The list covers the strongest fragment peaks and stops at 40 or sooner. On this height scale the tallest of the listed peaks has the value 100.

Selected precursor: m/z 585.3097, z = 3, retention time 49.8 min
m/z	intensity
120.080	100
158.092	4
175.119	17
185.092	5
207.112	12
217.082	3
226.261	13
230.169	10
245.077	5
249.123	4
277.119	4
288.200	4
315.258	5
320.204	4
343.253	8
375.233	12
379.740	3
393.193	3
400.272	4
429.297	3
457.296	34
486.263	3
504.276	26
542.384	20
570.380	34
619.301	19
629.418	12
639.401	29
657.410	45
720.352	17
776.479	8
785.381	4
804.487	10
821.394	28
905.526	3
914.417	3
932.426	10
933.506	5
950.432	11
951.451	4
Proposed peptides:
1. (+229.16)-IGGLSFETTDESLR, 0.99
Chemical formula: C73[13C]4H125N18[15N]O27
Theoretical neutral mass: 1752.9097 Da
Precursor mass error: -1.4 ppm
Explained intensity: 91%
Bonds covered: 13 of 13
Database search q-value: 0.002
Measured neutral mass: 1752.907 Da
Peptide ends: one end was not made by the enzyme
Peak identities:
120.080	100	immonium F
158.092	4	y(1)-NH3
175.119	17	y(1)
185.092	5	none
207.112	12	none
217.082	3	int(TD)
226.261	13	none
230.169	10	whole tag
245.077	5	int(DE)
249.123	4	int(FE-CO)
277.119	4	int(FE)
288.200	4	y(2)
315.258	5	a(1)
320.204	4	none
343.253	8	b(1)
375.233	12	y(3)
379.740	3	none
393.193	3	none
400.272	4	b(2)
429.297	3	a(3)
457.296	34	b(3)
486.263	3	y(4)-H2O
504.276	26	y(4)
542.384	20	a(4)
570.380	34	b(4)
619.301	19	y(5)
629.418	12	a(5)
639.401	29	b(5)-H2O
657.410	45	b(5)
720.352	17	y(6)
776.479	8	a(6)
785.381	4	none
804.487	10	b(6)
821.394	28	y(7)
905.526	3	a(7)
914.417	3	none
932.426	10	y(8)-H2O
933.506	5	b(7)
950.432	11	y(8)
951.451	4	none

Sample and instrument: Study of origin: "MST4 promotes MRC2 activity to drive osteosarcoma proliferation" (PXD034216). The biological source of the sample is Homo sapiens. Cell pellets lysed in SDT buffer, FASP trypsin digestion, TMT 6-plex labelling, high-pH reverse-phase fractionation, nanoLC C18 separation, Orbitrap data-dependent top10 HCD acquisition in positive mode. Proteins were cut into peptides with trypsin. Acquisition: HCD on Orbitrap Fusion.